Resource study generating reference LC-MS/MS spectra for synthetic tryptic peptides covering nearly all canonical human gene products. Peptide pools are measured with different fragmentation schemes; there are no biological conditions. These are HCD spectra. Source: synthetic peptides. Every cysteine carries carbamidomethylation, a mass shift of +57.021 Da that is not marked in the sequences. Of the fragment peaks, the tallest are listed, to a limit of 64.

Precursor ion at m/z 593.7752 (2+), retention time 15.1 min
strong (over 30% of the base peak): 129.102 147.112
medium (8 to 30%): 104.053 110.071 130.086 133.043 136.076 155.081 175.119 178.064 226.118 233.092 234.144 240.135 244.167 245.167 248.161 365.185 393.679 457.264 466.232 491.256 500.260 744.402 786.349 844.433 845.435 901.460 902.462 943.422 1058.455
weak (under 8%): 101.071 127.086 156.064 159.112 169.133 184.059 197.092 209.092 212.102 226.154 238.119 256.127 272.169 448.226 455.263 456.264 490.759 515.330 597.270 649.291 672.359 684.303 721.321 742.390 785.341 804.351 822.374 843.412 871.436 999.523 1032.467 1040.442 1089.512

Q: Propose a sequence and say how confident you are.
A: KDASTSMTMSK (0.99)

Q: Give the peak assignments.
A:
- 147.11: y1 +K
- 234.14: y2 +S
- 365.19: y3 +M
- 466.23: y4 +T
- 597.27: y5 +M
- 684.30: y6 +S
- 785.34: y7 +T
- 943.42: y9 +AS
- 1058.46: y10 +D
- 721.32: b7
- 822.37: b8 +T
- 1040.44: b10 +MS
- 129.10: y1-H2O
- 130.09: y1-NH3
- 448.23: y4-H2O
- 226.12: b2-H2O
- 804.35: b8-H2O
- 104.05: imm. M

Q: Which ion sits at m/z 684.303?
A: The peak at m/z 684.303 is the ion y6, which here means the last 6 residues (SMTMSK), charge 1+.

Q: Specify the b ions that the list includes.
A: b7, b8 and b10.